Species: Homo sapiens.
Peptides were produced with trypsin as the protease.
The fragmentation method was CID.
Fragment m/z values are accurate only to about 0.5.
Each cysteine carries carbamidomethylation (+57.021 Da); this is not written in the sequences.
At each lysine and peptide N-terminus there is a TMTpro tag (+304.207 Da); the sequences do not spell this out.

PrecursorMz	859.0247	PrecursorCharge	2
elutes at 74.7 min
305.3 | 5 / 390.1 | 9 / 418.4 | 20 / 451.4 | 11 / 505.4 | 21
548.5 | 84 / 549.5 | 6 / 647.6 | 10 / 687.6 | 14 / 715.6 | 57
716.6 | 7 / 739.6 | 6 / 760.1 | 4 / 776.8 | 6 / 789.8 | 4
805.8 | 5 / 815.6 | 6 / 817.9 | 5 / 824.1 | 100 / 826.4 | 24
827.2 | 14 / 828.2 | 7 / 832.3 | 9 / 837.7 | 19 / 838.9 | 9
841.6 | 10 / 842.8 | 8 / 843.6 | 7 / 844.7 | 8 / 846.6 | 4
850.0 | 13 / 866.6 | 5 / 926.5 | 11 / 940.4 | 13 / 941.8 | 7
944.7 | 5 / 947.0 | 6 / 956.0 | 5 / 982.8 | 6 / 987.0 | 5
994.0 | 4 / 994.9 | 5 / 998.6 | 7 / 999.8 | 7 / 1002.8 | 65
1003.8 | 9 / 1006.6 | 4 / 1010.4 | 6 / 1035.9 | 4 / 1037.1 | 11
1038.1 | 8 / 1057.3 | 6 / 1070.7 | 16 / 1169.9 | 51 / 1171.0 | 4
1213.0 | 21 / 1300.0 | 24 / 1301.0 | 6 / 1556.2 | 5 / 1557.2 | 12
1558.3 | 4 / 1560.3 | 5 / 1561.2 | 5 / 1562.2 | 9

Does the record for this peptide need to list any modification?
No, none to report.

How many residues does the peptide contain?
It contains 10 residues.

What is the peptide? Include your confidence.
  LSPIPEEVPK | secure

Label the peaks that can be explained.
418.4 (b1), 451.4 (y1), 505.4 (b2), 548.5 (y2), 549.5 (y2 iso1), 647.6 (y3), 687.6 (a4), 715.6 (b4), 716.6 (b4 iso1), 776.8 (y4), 850.0 (prec-H2O 2+), 941.8 (b6), 1002.8 (y6), 1003.8 (y6 iso1), 1070.7 (b7), 1169.9 (b8), 1171.0 (b8 iso1), 1213.0 (y8), 1300.0 (y9), 1301.0 (y9 iso1)